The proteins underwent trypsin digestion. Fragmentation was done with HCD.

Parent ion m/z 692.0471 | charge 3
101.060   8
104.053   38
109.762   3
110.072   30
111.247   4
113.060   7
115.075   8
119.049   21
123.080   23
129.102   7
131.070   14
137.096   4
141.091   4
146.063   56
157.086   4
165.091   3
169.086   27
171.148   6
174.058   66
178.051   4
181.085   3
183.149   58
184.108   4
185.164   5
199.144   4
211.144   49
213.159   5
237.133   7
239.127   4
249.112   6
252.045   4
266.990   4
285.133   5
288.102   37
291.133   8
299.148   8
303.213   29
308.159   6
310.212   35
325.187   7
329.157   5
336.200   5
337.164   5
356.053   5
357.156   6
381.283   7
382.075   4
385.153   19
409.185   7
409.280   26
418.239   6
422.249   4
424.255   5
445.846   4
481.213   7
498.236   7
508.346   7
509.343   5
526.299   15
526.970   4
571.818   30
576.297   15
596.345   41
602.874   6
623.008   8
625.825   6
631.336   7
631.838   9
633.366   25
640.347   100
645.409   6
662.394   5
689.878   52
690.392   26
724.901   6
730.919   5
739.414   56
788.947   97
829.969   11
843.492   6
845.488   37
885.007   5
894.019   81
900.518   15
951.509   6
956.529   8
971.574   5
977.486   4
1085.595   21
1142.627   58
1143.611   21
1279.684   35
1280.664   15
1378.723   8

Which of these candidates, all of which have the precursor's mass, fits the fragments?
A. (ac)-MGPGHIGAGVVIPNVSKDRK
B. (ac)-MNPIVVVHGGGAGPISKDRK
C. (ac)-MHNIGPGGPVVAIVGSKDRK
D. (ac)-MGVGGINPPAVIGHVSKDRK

Answer B: (ac)-MNPIVVVHGGGAGPISKDRK. Matches among the b and y ions: 6 for A, 21 for B, 5 for C and 4 for D.

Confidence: firm, 99%
Fragment assignments: 640.347 -> y13²⁺ | 788.947 -> y16²⁺ | 894.019 -> y18²⁺ | 174.058 -> b1 | 183.149 -> int(PI-CO) | 1142.627 -> y12 | 146.063 -> a1 | 739.414 -> y15²⁺ | 689.878 -> y14²⁺ | 211.144 -> int(PI) | 596.345 -> y18³⁺ | 104.053 -> M immonium | 845.488 -> y17²⁺ | 288.102 -> b2 | 310.212 -> int(PIV) | 1279.684 -> y13 | 571.818 -> y12²⁺ | 110.072 -> H immonium | 303.213 -> y2 | 409.280 -> int(PIVV) | 633.366 -> y5 | 1085.595 -> y11 | 385.153 -> b3 | 900.518 -> y8 | 631.838 -> y13-NH3²⁺ | 498.236 -> b4 | 631.336 -> y13-H2O²⁺ | 237.133 -> int(VH) | 481.213 -> b4-NH3 | 325.187 -> int(NPI) | 508.346 -> int(PIVVV) | 129.102 -> y1-H2O | 418.239 -> y3 | 357.156 -> a3 | 843.492 -> y7 | 171.148 -> int(VV-CO) | 645.409 -> int(PIVVVH) | 971.574 -> y9 | 185.164 -> int(IV-CO) | 336.200 -> int(VVH) | 213.159 -> int(IV) | 424.255 -> int(NPIV) | 885.007 -> y18-H2O²⁺ | 422.249 -> y7²⁺ | 199.144 -> int(VV)